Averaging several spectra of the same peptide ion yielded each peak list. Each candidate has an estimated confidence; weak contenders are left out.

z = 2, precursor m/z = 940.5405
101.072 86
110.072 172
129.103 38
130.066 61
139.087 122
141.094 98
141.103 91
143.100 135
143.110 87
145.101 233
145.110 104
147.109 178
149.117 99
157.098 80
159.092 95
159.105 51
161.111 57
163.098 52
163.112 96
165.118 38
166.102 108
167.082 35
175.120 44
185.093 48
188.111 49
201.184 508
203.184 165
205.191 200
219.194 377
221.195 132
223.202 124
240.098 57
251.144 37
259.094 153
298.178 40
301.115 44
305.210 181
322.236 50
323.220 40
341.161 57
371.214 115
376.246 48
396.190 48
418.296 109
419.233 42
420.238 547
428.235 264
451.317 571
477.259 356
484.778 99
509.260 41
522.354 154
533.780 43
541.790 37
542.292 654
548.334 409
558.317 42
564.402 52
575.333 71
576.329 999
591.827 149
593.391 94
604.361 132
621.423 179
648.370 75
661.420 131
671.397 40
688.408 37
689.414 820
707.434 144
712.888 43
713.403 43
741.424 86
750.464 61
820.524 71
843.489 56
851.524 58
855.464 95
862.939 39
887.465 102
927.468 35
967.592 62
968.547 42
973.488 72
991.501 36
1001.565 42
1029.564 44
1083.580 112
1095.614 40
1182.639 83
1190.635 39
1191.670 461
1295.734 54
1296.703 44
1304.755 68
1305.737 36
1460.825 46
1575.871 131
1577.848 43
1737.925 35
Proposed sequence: (+304.21)-DGVIPGWTEGLK(+304.21) - 99%
Explained intensity: 41%
Annotated peaks: b3 (576.329) | b4 (689.414) | y1 (451.317) | b1 (420.238) | y8 (1191.670) | a3 (548.334) | b2 (477.259) | whole tag (305.210) | y3 (621.423) | a4 (661.420) | immonium W (159.092) | y9 (1304.755) | y4 (750.464) | y5 (851.524) | PGW internal (341.161) | b6 (843.489) | y2 (564.402) | y11 (1460.825) | b7 (1029.564) | b3-H2O (558.317) | a7 (1001.565) | b4-H2O (671.397) | y9+i (1305.737)

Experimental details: Species: Escherichia coli. Tandem mass spectra were obtained by HCD.